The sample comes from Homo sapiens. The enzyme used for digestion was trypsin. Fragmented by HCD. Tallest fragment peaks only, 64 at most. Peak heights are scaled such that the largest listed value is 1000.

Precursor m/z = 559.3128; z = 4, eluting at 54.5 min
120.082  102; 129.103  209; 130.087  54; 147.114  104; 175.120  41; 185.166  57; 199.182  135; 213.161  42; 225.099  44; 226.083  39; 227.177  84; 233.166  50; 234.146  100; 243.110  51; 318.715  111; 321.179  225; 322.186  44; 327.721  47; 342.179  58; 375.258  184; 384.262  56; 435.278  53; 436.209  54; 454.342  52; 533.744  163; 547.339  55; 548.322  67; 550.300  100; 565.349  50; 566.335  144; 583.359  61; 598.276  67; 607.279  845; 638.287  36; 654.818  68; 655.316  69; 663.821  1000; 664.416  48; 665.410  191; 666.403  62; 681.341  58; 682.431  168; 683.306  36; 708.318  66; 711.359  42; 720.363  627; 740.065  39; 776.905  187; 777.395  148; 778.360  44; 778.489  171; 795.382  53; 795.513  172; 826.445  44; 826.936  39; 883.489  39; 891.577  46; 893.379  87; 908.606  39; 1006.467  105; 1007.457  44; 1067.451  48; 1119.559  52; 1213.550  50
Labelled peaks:
663.821  y12^2+
607.279  y11^2+
720.363  y13^2+
321.179  y3
129.103  y1-18
776.905  y14^2+
795.513  b7
778.489  b7-17
682.431  b6
533.744  y10^2+
566.335  b5-17
199.182  int. II-28
147.114  y1
120.082  F immonium
234.146  y2
227.177  int. II
655.316  y12-18^2+ isotope
654.818  y12-18^2+
598.276  y11-18^2+
708.318  y7
583.359  b5
342.179  b3
185.166  int. LV-28
436.209  y4
130.087  y1-17
454.342  int. KLVI
243.110  b2
1213.550  y11
565.349  b5-18
664.416  b6-18
891.577  b8-17
826.445  y15^2+
225.099  b2-18
213.161  int. LV
711.359  y13-18^2+
908.606  b8
226.083  b2-17
Putative peptide: QNVKLVIILFSRDSGQDSSK (confident)
Mods: none | Chemical formula: C97H164N28O32 | Calculated mass: 2233.2066 Da | Bonds covered: 13 of 19 | Measured neutral mass: 2233.222 Da | Residues the ladder does not order: Q1-N2, K4-L5, S11-D13, S14-Q16